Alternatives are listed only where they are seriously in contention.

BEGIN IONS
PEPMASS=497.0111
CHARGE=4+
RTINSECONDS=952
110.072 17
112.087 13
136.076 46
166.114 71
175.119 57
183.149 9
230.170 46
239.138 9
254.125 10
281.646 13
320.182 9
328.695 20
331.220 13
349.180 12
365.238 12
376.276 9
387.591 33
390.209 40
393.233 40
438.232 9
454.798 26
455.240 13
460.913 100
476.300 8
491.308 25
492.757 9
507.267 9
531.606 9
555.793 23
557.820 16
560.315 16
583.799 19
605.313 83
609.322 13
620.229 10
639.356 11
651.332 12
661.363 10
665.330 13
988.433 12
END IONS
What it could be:
1. (tmt)-YPDNRPHGYPLDRR, probability 99%
Mods: a TMT 6/10/11-plex tag on the N-terminus | Elemental formula: C85[13C]4H134N27[15N]O24 | Monoisotopic mass: 1984.0230 Da | Precursor error: -3.9 ppm | Matched intensity: 68% | Bond coverage: 8 of 13 | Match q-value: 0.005 | Order taken from the database: P2-D3, N4-R5, H7-G8, P10-D12
Ion assignments: 110.072: imm H | 112.087: imm R-NH3 | 136.076: imm Y | 166.114: y2++ | 175.119: y1 | 230.170: whole tag | 320.182: y5-NH3++ | 328.695: y5++ | 331.220: y2 | 365.238: a1 | 393.233: b1 | 438.232: b5++ | 460.913: y11+++ | 492.757: prec-NH3++++ | 507.267: y8++ | 531.606: y13+++ | 555.793: y9++ | 583.799: b8++ | 605.313: b3 | 639.356: y5-NH3 | 665.330: b9++

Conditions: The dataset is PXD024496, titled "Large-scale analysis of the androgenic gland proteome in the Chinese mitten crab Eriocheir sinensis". Sampled organism(s): Eriocheir sinensis. Experimental condition: material: androgenic gland. Digested with trypsin. Instrument: Q Exactive HF; fragmentation: HCD.